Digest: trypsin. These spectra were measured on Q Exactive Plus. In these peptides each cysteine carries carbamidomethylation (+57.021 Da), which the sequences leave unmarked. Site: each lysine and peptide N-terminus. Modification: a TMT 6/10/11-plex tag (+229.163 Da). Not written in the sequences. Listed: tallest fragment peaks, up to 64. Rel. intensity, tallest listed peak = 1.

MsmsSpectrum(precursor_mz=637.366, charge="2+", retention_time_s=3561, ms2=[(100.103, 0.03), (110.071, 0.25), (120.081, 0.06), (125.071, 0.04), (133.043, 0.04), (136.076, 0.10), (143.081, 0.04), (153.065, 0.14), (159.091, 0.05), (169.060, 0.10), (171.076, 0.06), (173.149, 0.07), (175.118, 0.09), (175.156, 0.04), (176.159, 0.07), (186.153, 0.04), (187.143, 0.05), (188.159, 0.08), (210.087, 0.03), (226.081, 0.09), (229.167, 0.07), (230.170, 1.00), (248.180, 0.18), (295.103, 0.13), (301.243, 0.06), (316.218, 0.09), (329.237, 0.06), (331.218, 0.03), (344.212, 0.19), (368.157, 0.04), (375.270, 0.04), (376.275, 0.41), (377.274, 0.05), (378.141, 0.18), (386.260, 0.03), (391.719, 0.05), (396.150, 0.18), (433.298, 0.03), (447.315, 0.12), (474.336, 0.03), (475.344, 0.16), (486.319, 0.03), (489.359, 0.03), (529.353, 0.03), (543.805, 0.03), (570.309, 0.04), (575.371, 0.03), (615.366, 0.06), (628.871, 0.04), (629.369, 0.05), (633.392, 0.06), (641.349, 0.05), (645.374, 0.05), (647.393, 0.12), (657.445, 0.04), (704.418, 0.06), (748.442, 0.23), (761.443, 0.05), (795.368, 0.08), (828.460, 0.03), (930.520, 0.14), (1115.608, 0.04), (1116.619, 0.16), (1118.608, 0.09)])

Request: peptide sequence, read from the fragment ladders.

The precursor has m/z 637.366 and charge 2+, which gives a neutral mass of 1272.717 Da.

We read the y series from the C-terminus, starting from water plus a proton (19.018):
y1 376.275: +357.257 = K(+229.16)
y2 447.315: +71.040 = A
y3 633.392: +186.077 = W
y4 704.418: +71.026 = A
y6 930.520: +226.102 = tentatively E + P, order unknown
Gap between the last y ion and the whole peptide (MH+): 343.20 = N with the terminal +229.16

Take a proton (1.007) as the start and read the b series from the N-terminus:
b1 344.212: +343.205 = N with the terminal +229.16
b3 570.309: +226.097 = tentatively E + P, order unknown
b4 641.349: +71.040 = A
Spacing between the final b ion and MH+ minus water: 614.37 = a stretch that the mass alone does not identify

Partial sequence: N{226.097}AWAK.

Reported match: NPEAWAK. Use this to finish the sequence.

The gap of 226.097 is PE, calculated 226.095.
The whole peptide comes to 1272.723 Da, against 1272.717 measured.

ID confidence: very strong, 98%
Ions assigned: 376.275 y1; 447.315 y2; 633.392 y3; 704.418 y4; 930.520 y6; 344.212 b1; 570.309 b3; 641.349 b4; 316.218 a1; 159.091 imm(W); 230.170 whole tag